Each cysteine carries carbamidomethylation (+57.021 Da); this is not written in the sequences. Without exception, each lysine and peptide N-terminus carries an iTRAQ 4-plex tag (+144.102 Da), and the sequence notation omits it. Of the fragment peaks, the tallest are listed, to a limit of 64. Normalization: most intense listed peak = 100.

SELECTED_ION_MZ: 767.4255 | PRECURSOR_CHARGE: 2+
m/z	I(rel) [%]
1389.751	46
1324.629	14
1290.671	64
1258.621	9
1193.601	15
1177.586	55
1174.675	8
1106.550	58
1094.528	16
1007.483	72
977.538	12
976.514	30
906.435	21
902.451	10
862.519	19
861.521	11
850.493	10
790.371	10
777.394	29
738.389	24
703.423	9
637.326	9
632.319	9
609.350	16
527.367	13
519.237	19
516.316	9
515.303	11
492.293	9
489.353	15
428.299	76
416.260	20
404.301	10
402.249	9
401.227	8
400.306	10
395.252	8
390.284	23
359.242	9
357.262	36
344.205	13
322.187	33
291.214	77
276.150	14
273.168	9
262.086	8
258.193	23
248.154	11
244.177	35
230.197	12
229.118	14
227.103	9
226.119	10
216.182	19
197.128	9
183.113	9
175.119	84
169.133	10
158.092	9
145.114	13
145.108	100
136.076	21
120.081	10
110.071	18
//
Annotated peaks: y1 175.12 | y4 516.32 | y6 777.39 | y7 906.44 | y8 1007.48 | y9 1106.55 | y10 1177.59 | y11 1290.67 | b1 244.18 | b2 357.26 | b3 428.30 | b4 527.37 | y1-NH3 158.09 | y11-NH3²⁺ 637.33 | a1 216.18 | a3 400.31 | int VE 229.12 | int TC 262.09 | tag ion 145.11
Proposed sequence: VLAVTETCLVER, almost certain, 99%
Mods: only the fixed ones; Chemical formula: C63[13C]3H116N17[15N]O21S; Calculated mass: 1532.8354 Da; Precursor mass error: +0.7 ppm; Intensity explained: 50%; Backbone bonds with an ion: 8 of 11; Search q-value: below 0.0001; Taxon: Mus musculus; Stretches of unproven order: T7-C8, L9-E11

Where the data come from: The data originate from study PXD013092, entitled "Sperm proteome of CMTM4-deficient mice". Derived from Mus musculus. Sample conditions: material: sperm; itraq mix: Cmtm4 knockout and wild type. Digest: trypsin. MS instrument: Q Exactive.